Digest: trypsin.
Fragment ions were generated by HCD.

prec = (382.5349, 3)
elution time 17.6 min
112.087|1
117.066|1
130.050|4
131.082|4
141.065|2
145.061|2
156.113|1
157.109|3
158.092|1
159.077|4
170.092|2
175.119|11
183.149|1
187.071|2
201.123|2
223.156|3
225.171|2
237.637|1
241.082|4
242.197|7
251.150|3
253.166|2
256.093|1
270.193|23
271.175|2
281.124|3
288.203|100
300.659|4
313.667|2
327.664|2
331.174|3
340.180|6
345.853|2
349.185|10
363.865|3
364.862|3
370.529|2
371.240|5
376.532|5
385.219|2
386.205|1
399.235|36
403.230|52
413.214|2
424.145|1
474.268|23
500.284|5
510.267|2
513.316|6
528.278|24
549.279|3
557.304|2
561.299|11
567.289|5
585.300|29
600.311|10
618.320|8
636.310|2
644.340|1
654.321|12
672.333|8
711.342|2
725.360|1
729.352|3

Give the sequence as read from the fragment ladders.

The neutral mass is 1144.583 Da for the 3+ precursor at m/z 382.5349.

The y ladder begins at 19.018 (water plus a proton) and is read from the C-terminus:
y1 175.119: +156.101 = R
y2 288.203: +113.084 = L/I
y3 403.230: +115.027 = D
y4 474.268: +71.038 = A
y5 561.299: +87.031 = S
y6 618.320: +57.021 = G
Remaining mass between the last y ion and MH+: 527.27 = a stretch of undetermined residues

Here is the b series, read from the N-terminus and starting from a proton (1.007):
b2 270.193: +269.186 = a gap (could be L/I + R, in either order)
b3 399.235: +129.042 = E
b4 528.278: +129.043 = E
b5 585.300: +57.022 = G
b6 672.333: +87.033 = S

The steps fix [269.186 Da]EEGSADLR, where a mass stands for residues that they leave open. L = Leu or Ile.

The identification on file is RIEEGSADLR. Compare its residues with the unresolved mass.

269.186 = RI (calculated 269.185)
Peptide mass: 1144.584 Da (calculated).

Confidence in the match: firm
Peaks accounted for: 175.119 is y1; 288.203 is y2; 403.230 is y3; 474.268 is y4; 237.637 is y4^2; 561.299 is y5; 618.320 is y6; 270.193 is b2; 399.235 is b3; 528.278 is b4; 585.300 is b5; 672.333 is b6; 157.109 is y1-18; 158.092 is y1-17; 271.175 is y2-17; 385.219 is y3-18; 386.205 is y3-17; 600.311 is y6-18; 300.659 is y6-18^2; 729.352 is y7-18; 253.166 is b2-17; 510.267 is b4-18; 567.289 is b5-18; 654.321 is b6-18; 327.664 is b6-18^2; 725.360 is b7-18; 242.197 is a2; 371.240 is a3; 500.284 is a4; 557.304 is a5; 644.340 is a6; 376.532 is p-18^3; 117.066 is internal GS-28; 131.082 is internal SA-28; 141.065 is internal SA-18; 145.061 is internal GS; 159.077 is internal SA; 187.071 is internal EG; 112.087 is R-17 immonium